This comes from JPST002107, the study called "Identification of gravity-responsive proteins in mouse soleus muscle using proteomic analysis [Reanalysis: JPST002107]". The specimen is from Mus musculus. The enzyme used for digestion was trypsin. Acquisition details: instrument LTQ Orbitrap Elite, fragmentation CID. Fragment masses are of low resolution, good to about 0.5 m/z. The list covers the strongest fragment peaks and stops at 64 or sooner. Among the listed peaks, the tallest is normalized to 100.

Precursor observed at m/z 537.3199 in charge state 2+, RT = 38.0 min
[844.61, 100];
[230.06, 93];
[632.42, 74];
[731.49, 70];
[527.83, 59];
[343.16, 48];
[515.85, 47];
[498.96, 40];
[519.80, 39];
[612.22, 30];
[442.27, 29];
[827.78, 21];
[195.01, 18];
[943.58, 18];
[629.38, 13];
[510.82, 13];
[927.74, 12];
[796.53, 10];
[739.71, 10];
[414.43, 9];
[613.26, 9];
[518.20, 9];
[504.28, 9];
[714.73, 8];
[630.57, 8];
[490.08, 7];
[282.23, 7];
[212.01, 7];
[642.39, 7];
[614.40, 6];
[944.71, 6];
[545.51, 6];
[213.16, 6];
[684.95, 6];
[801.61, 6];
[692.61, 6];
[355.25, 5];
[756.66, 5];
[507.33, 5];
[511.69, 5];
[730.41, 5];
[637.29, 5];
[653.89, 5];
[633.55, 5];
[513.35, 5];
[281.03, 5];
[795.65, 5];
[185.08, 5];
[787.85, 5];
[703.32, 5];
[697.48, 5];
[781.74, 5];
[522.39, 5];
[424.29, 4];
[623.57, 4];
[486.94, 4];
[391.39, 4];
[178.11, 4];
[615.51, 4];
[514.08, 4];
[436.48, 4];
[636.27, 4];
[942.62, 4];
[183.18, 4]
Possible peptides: {"TQLVSNLK[Carbamyl]K": 0.90}
Chemical formula: C46H84N14O15
Theoretical neutral mass: 1072.6241 Da
Precursor error: +1.1 ppm
Share of listed intensity explained: 51%
Cleavages seen: 6 of 8
Protein: Aspartate aminotransferase, mitochondrial (Got2, P05202)
Peak annotations: y4 (545.51), y5 (632.42), y6 (731.49), y7 (844.61), y8^2 (486.94), b2 (230.06), b3 (343.16), b4 (442.27), b8 (927.74), b4-H2O (424.29), p-H2O^2 (527.83), y5 isotope (633.55)